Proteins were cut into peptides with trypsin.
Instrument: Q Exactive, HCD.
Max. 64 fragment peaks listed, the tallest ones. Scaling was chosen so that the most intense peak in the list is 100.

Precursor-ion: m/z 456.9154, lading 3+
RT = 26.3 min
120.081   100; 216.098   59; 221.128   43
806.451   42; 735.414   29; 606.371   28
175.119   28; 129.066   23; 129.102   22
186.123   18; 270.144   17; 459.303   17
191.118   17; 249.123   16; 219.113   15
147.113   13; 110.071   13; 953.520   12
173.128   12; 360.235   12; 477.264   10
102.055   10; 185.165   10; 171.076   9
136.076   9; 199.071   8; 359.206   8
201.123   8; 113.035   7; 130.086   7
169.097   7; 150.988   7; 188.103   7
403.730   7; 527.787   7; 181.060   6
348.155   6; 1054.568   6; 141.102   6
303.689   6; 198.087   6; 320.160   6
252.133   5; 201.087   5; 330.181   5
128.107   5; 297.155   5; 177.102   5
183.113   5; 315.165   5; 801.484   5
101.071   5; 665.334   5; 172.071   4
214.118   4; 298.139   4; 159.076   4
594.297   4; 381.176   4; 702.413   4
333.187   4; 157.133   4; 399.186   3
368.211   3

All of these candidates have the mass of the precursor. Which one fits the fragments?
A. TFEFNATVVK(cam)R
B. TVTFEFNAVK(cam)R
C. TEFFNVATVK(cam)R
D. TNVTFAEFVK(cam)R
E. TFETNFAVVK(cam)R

Option D, TNVTFAEFVK(cam)R.

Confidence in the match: strong
Ion assignments: y1 at 175.119 | y2 at 360.235 | y3 at 459.303 | y4 at 606.371 | y4 2+ at 303.689 | y5 at 735.414 | y5 2+ at 368.211 | y6 at 806.451 | y6 2+ at 403.730 | y7 at 953.520 | y7 2+ at 477.264 | y8 at 1054.568 | y8 2+ at 527.787 | b2 at 216.098 | b3 at 315.165 | y5-H2O 2+ at 359.206 | b2-H2O at 198.087 | b2-NH3 at 199.071 | b3-H2O at 297.155 | b3-NH3 at 298.139 | b4-NH3 at 399.186 | a2 at 188.103 | int. VT-CO at 173.128 | int. VT-H2O at 183.113 | int. NV-CO at 186.123 | int. FA-CO at 191.118 | int. AE at 201.087 | int. VT at 201.123 | int. NV at 214.118 | int. FA at 219.113 | int. TF-CO at 221.128 | int. TF at 249.123 | int. TFA at 320.160 | int. FAE at 348.155 | imm E at 102.055 | imm F at 120.081